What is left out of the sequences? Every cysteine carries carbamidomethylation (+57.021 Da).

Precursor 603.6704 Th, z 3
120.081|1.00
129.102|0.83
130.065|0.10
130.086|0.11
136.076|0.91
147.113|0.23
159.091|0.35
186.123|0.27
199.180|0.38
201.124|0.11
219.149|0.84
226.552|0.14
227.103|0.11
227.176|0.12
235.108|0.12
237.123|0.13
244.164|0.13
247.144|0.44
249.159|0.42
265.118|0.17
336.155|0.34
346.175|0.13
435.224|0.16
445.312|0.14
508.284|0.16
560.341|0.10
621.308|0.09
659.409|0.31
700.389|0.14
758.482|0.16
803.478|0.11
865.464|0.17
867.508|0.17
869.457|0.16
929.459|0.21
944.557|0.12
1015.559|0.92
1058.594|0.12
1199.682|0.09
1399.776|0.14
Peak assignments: 147.113 [y(1) +K], 803.478 [y(7)], 1015.559 [y(9) +PD], 508.284 [y(9)^2+], 1199.682 [y(11) +AI], 247.144 [b(2) +VF], 129.102 [y(1)-H2O], 130.086 [y(1)-NH3], 219.149 [a(2)], 186.123 [int(KG)], 201.124 [int(VT)], 235.108 [int(YA)], 237.123 [int(TY-CO)], 265.118 [int(TY)], 336.155 [int(TYA)], 435.224 [int(VTYA)], 120.081 [imm. F], 136.076 [imm. Y]
Best candidate: VFVTYAIPDKGINMLK
Confidence: 0.90
Mods: none
Molecular formula: C85H137N19O22S
Calculated mass: 1807.9906 Da
Cleavages seen: 5 of 15
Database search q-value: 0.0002
Order taken from the database: V1-F2, V3-Y5, A6-I7, P8-D9, K10-L15
Probably co-isolated: ILGKPMINWVVDLGKK, 3+, precursor 604.36. Ions: 227.176 [b(2)], 445.312 [y(4)], 560.341 [y(5)], 659.409 [y(6)], 867.508 [b(8)], 944.557 [y(8)], 1058.594 [y(9)], 1399.776 [y(12)]

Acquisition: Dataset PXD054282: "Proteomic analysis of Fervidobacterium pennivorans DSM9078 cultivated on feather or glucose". The origin of the sample is Fervidobacterium pennivorans DSM 9078. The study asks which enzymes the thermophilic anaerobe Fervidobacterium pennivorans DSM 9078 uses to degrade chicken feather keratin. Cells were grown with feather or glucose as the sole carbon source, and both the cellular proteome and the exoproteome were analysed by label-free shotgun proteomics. Recorded for this sample: strain: DSM 9078; genome: CP003260. Proteolysis was carried out with trypsin. Measured on Orbitrap Exploris 480.